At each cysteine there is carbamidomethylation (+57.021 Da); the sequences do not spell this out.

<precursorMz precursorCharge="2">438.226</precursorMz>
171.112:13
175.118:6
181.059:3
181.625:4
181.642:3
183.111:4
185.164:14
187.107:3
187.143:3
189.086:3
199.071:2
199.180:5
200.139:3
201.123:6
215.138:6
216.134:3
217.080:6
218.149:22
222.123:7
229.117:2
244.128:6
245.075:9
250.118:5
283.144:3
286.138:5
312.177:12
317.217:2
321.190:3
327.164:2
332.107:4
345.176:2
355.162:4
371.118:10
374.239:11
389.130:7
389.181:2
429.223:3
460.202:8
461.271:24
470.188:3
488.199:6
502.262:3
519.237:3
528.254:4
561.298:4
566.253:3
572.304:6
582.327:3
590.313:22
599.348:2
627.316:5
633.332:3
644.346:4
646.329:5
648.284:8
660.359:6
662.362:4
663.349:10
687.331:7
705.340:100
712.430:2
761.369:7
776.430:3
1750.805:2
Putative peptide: GLDESGVAK (confident)
Elemental formula: C36H62N10O15
Calculated mass: 874.4396 Da
Explained intensity: 57%
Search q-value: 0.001
Protein: RuvB-like protein 1 (RVB1, Q03940)
Species: Saccharomyces cerevisiae
Residues the ladder does not order: G1-L2, A8-K9
Explained peaks:
171.112:13 b2
175.118:6 none
181.059:3 none
181.625:4 none
181.642:3 none
183.111:4 none
185.164:14 none
187.107:3 none
187.143:3 none
189.086:3 int(ES-CO)
199.071:2 int(ES-H2O)
199.180:5 none
200.139:3 y2-H2O
201.123:6 y2-NH3
215.138:6 none
216.134:3 none
217.080:6 int(ES)
218.149:22 y2
222.123:7 none
229.117:2 int(LD)
244.128:6 int(SGV)
245.075:9 int(DE)
250.118:5 none
283.144:3 none
286.138:5 b3
312.177:12 none
317.217:2 y3
321.190:3 none
327.164:2 none
332.107:4 int(DES)
345.176:2 none
355.162:4 none
371.118:10 none
374.239:11 y4
389.130:7 int(DESG)
389.181:2 none
429.223:3 precursor-H2O²⁺
460.202:8 none
461.271:24 y5
470.188:3 none
488.199:6 none
502.262:3 none
519.237:3 none
528.254:4 none
561.298:4 none
566.253:3 none
572.304:6 y6-H2O
582.327:3 none
590.313:22 y6
599.348:2 none
627.316:5 none
633.332:3 none
644.346:4 none
646.329:5 none
648.284:8 none
660.359:6 none
662.362:4 none
663.349:10 none
687.331:7 y7-H2O
705.340:100 y7
712.430:2 none
761.369:7 none
776.430:3 none
1750.805:2 none

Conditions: The sample comes from Saccharomyces cerevisiae. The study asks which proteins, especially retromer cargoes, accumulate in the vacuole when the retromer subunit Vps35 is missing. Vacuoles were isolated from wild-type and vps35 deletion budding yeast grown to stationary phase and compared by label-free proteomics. Vacuole isolation from stationary-phase cells; digestion with the Preomics iST kit; label-free DDA on an Orbitrap Eclipse with FAIMS (-45/-65 V); Proteome Discoverer search against UniProt yeast, 1% FDR. Recorded for this sample: strain: BY4741; material: isolated vacuoles; genotype: vps35 deletion; time: stationary phase. The digest was prepared with trypsin. How were the spectra acquired? On Orbitrap Eclipse, using HCD.